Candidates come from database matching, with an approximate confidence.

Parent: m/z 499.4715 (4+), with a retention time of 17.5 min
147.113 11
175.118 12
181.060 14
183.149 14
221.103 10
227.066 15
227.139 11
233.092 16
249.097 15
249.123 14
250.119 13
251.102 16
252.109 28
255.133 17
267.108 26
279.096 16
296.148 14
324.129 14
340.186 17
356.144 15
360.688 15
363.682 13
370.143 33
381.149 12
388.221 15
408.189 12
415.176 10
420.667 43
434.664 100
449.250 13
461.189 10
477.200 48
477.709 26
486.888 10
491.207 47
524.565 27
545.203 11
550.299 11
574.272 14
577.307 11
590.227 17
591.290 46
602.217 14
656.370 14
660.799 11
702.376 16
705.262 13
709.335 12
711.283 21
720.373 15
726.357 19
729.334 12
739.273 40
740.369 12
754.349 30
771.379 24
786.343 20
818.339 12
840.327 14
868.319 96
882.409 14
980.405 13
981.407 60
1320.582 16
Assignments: 279.096 -> b2, 545.203 -> b4, 602.217 -> b5, 739.273 -> b6, 370.143 -> b6++, 868.319 -> b7, 434.664 -> b7++, 981.407 -> b8, 491.207 -> b8++, 1320.582 -> b11, 660.799 -> b11++, 729.334 -> b12++, 786.343 -> b13++, 524.565 -> b13+++, 251.102 -> a2, 711.283 -> a6, 840.327 -> a7, 324.129 -> int. EHG, 340.186 -> int. EIP, 381.149 -> int. EHN, 461.189 -> int. EHGH, 591.290 -> int. PLEHN, 754.349 -> int. PLEHNY
Top hit: YDEHGHEIPLEHNYQN
Match confidence: 99%
Monoisotopic mass: 1993.8555 Da; Backbone bonds with an ion: 9 of 15; Source protein: Larval serum protein 2 (Lsp2, Q24388); Position in protein: 531-546; Taxon: Drosophila melanogaster; Observed mass: 1993.857 Da; Specificity: one end was not made by the enzyme; Residues the ladder does not order: Y1-D2, E3-H4, P9-E11, Y14-N16

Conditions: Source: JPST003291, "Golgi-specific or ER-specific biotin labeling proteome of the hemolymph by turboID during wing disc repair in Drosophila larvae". The analysed material came from Drosophila melanogaster. Recorded for this sample: material: larval hemolymph; genotype: fat body Mgat2-V5-TurboID (Golgi-targeted); treatment: wing disc ablation. The protease here was trypsin. Mass spectrometer: Q Exactive. Fragmentation method: HCD.